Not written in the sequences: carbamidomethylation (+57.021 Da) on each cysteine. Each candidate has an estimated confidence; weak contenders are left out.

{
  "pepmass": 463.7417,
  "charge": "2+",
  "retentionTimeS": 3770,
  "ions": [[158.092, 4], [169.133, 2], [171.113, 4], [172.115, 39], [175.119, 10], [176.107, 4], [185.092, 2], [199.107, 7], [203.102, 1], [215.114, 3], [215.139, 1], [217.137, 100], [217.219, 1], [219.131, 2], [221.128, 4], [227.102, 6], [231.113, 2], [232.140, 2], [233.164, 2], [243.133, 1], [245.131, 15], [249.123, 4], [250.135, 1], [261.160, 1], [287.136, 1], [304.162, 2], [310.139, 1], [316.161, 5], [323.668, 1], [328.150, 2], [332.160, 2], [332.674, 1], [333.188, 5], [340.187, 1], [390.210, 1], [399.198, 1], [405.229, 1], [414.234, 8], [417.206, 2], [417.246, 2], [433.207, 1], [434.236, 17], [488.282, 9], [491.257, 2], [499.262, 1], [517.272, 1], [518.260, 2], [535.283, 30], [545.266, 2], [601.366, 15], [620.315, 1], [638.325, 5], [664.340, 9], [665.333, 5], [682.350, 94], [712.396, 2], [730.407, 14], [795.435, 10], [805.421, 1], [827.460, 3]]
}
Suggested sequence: MIFTTTGR
Reliability: 99%
Formula: C40H67N11O12S
Calculated mass: 925.4691 Da
Precursor mass error: -0.3 ppm
Share of listed intensity explained: 68%
Bond coverage: 7 of 7
Protein: Cysteine synthase B (cysK, Q5LR83)
Protein's organism: Ruegeria pomeroyi
Order not shown by the fragments: none
Peak identities: y1 = 175.12; y2 = 232.14; y3 = 333.19; y4 = 434.24; y5 = 535.28; y6 = 682.35; y7 = 795.44; b2 = 245.13; y1-NH3 = 158.09; y2-NH3 = 215.11; y3-NH3 = 316.16; y4-NH3 = 417.21; y5-H2O = 517.27; y5-NH3 = 518.26; y6-H2O = 664.34; y6-H2O²⁺ = 332.67; a2 = 217.14; internal-TT-H2O = 185.09; internal-TT = 203.10; internal-FT-CO = 221.13; internal-FT-H2O = 231.11; internal-IF-CO = 233.16; internal-FT = 249.12; internal-IF = 261.16

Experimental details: Species in the dataset: Alteromonas macleodii and Ruegeria pomeroyi DSS-3. Recorded for this sample: strain: DSS-3; material: cells; medium: acetate. Cleavage enzyme: trypsin. The instrument used was Orbitrap Fusion.